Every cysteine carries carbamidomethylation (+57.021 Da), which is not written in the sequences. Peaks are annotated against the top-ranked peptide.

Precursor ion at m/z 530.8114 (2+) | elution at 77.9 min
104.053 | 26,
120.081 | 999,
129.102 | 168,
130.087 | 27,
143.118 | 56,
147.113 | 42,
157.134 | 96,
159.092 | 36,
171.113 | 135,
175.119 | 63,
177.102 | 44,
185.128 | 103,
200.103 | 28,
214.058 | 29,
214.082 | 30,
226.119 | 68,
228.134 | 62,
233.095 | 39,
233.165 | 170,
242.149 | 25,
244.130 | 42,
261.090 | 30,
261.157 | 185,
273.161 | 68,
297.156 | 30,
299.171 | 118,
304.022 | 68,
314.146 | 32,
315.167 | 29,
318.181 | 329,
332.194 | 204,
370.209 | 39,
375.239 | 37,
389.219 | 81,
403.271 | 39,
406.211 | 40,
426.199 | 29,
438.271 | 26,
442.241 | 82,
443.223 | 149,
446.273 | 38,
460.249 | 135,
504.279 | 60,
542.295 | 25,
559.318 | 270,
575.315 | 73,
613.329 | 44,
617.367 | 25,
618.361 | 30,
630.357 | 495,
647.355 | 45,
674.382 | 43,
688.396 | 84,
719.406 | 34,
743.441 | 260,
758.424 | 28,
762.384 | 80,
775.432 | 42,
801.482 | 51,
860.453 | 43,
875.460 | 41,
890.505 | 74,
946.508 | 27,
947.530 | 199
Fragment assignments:
| m/z | ion |
|---|---|
| 120.081 | Imm-F |
| 630.357 | y6 |
| 318.181 | b3 |
| 559.318 | y5 |
| 743.441 | y7 |
| 332.194 | y3 |
| 947.530 | y9 |
| 261.157 | y2 |
| 129.102 | y1-H2O |
| 443.223 | y4-NH3 |
| 171.113 | b2 |
| 460.249 | y4 |
| 299.171 | int(AVQ) |
| 442.241 | y4-H2O |
| 389.219 | int(GFLA) |
| 890.505 | y8 |
| 228.134 | int(VQ) |
| 143.118 | a2 |
| 613.329 | y6-NH3 |
| 244.130 | y2-NH3 |
| 147.113 | y1 |
| 370.209 | int(AVQA) |
| 314.146 | int(QAN) |
| 315.167 | y3-NH3 |
| 200.103 | int(QA) |
| 130.087 | y1-NH3 |
| 542.295 | y5-NH3 |
Leading candidate: LGFLAVQANK
Estimated confidence: 0.99
Elemental formula: C49H81N13O13; Monoisotopic mass: 1059.6077 Da; Share of listed intensity explained: 70%; Cleavages seen: 9 of 9; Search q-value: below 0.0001; Protein match: D-3-phosphoglycerate dehydrogenase (serA, A0AAI8MLS1); Precursor neutral mass: 1059.608 Da
Apparently also in the isolation window: IAIDGALCVK [z=2] - b2 185.128, y3 406.211, y6 647.355, y7 762.384, y8 875.460, y9 946.508

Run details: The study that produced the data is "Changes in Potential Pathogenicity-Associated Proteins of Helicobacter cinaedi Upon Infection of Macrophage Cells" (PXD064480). Organism(s): Helicobacter cinaedi CCUG 18818 = ATCC BAA-847. Sample details: strain: ATCC BAA-847. Digestion protease: trypsin. Source instrument: Q Exactive HF.